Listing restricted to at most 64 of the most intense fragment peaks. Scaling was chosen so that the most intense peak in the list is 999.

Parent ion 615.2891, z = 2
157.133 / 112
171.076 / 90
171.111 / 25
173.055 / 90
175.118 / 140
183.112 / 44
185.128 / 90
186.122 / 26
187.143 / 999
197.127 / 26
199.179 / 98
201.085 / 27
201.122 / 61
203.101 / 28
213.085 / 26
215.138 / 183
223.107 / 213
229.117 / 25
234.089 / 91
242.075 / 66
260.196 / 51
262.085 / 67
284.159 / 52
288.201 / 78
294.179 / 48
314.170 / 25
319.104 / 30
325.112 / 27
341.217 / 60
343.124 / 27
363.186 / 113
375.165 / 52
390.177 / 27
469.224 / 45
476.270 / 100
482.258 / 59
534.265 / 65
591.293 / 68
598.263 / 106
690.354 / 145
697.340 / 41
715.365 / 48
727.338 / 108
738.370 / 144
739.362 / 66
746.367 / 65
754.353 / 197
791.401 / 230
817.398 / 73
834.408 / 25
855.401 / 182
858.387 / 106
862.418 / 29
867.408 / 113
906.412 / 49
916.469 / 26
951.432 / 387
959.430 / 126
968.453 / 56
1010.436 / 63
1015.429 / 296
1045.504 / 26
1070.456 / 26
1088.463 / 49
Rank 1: TIC(cam)TGVEM(ox)FR [very high, 99%]
Modifications: carbamidomethylation on C3 and oxidation on M8 | Calculated mass: 1228.5580 Da | Mass error: +4.6 ppm | Backbone bonds with an ion: 6 of 9 | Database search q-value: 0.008 | Neutral mass: 1228.564 Da | Order not fixed by the main ion series: T1-I2, G5-V6, M8-F9
Ion assignments: y1 at 175.118 | a2 at 187.143 | b2-H2O at 197.127 | b2 at 215.138 | internal C(cam)TG at 319.104 | b3 at 375.165 | y3 at 469.224 | y4-CH4SO at 534.265 | y4 at 598.263 | y6-CH4SO at 690.354 | y6 at 754.353 | y7-CH4SO at 791.401 | y7 at 855.401 | y8-CH4SO at 951.432 | y8 at 1015.429

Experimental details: Cleaved with trypsin. MS used: Q Exactive.